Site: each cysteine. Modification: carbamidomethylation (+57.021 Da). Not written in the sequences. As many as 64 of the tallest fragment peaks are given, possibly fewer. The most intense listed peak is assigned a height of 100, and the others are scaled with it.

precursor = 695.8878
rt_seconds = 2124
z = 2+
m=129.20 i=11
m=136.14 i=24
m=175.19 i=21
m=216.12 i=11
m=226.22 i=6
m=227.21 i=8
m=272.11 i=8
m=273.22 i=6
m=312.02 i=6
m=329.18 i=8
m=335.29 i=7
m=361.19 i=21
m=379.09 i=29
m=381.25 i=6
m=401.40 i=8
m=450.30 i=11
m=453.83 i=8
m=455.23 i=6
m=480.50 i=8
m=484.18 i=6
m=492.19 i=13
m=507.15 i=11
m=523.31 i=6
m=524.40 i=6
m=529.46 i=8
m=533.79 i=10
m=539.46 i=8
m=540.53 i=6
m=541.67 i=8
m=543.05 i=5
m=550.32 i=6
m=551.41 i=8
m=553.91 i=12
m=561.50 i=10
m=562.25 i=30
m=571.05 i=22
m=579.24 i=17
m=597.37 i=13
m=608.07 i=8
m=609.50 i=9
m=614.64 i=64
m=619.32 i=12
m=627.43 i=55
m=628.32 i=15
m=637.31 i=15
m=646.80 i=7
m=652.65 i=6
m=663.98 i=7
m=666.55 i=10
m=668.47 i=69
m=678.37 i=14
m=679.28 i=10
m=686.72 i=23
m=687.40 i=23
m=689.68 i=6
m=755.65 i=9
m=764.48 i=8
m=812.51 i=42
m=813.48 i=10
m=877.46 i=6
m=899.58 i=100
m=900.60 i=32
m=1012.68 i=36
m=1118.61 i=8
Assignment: YSQLSGKPELIR - 0.99
Chemical formula: C62H103N17O19
Calculated monoisotopic mass: 1389.7616 Da
Intensity explained: 57%
Matched peaks:
175.19 → y1
401.40 → y3
627.43 → y5
755.65 → y6
812.51 → y7
899.58 → y8
450.30 → y8(2+)
1012.68 → y9
571.05 → y10(2+)
614.64 → y11(2+)
379.09 → b3
492.19 → b4
579.24 → b5
764.48 → b7
361.19 → b3-H2O
562.25 → b5-NH3
619.32 → b6-NH3
551.41 → a5
686.72 → prec-H2O(2+)
628.32 → y5 isotope
813.48 → y7 isotope
900.60 → y8 isotope

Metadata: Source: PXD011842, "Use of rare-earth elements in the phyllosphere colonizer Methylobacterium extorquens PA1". Species sampled: Methylorubrum extorquens PA1. The sample: strain: PA1; material: bacterial cells. The proteins were cleaved with trypsin. Instrument: Orbitrap Fusion, HCD. MS2 resolution: low (0.5 m/z tolerance).